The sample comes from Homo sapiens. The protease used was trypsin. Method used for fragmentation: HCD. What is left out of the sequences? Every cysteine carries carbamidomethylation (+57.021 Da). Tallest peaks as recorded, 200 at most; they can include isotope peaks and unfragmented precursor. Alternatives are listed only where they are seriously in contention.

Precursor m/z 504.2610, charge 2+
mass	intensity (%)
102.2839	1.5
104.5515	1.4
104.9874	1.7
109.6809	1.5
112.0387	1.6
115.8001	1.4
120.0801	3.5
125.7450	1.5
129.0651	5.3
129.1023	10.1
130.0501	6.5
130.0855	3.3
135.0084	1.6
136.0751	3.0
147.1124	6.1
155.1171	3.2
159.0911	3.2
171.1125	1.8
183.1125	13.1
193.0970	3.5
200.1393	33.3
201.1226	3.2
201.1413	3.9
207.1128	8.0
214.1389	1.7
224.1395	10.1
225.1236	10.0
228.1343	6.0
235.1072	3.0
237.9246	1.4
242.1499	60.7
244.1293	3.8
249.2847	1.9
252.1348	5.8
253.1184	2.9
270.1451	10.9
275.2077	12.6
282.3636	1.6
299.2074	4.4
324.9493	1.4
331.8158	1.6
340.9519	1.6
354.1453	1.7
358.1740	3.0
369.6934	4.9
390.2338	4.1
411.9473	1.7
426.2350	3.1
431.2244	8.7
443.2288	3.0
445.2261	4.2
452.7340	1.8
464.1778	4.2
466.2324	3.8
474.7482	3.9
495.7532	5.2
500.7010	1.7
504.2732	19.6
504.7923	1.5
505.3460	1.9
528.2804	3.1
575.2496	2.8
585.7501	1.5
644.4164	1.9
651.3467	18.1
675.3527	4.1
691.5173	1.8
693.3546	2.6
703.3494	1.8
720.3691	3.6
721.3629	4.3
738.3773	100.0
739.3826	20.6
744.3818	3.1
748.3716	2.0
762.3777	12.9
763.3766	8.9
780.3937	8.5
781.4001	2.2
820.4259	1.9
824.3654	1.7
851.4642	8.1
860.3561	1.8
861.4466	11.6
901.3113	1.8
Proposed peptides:
#1 (ac)-NISFNDKK 99%
PTMs: acetylation on the N-terminus
Formula: C44H70N12O15
Explained intensity: 57%
Marked peaks:
147.1124: y1+
275.2077: y2+
390.2338: y3+
651.3467: y5+
738.3773: y6+
369.6934: y6++
851.4642: y7+
426.2350: y7++
270.1451: b2+
129.1023: y1-H2O+
130.0855: y1-NH3+
244.1293: y4-NH3++
720.3691: y6-H2O+
252.1348: b2-H2O+
253.1184: b2-NH3+
129.0651: a1+
242.1499: a2+
495.7532: p-NH3++
183.1125: internal-IS-H2O
201.1226: internal-IS
207.1128: internal-SF-CO
235.1072: internal-SF
358.1740: internal-NDK
464.1778: internal-SFND
120.0801: imm F
739.3826: y6+ isotope